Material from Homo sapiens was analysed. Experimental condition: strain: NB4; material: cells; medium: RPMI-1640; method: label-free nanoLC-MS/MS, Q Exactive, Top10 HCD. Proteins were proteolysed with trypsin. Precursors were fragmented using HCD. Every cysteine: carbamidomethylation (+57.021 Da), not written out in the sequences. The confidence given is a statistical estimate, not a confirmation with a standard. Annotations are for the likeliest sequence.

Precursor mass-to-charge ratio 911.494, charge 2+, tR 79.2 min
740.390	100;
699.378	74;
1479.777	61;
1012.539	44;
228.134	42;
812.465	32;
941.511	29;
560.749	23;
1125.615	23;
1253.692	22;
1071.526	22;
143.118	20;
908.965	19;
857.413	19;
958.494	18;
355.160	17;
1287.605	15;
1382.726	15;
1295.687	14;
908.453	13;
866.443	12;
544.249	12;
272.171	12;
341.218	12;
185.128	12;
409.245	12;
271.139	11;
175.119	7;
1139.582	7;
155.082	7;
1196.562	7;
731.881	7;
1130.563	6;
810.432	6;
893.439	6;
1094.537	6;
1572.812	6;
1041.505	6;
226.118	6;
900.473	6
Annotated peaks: [(175.119, "y1"), (272.171, "y2"), (699.378, "y7"), (812.465, "y8"), (941.511, "y9"), (1012.539, "y10"), (1125.615, "y11"), (1253.692, "y12"), (1382.726, "y13"), (1479.777, "y14"), (740.390, "y14^2"), (185.128, "b2"), (810.432, "b8"), (731.881, "y14-17^2"), (355.160, "internal-PEQ")]
Best match: ALASPEQLAQ(deam)LPSSGVPR
Estimated confidence: 90%
Protein match: TSC22 domain family protein 4 (TSC22D4, Q9Y3Q8)
Position in protein: 367-384
Species: Homo sapiens
Order not fixed by the main ion series: A1-L2, A3-S4, P12-V16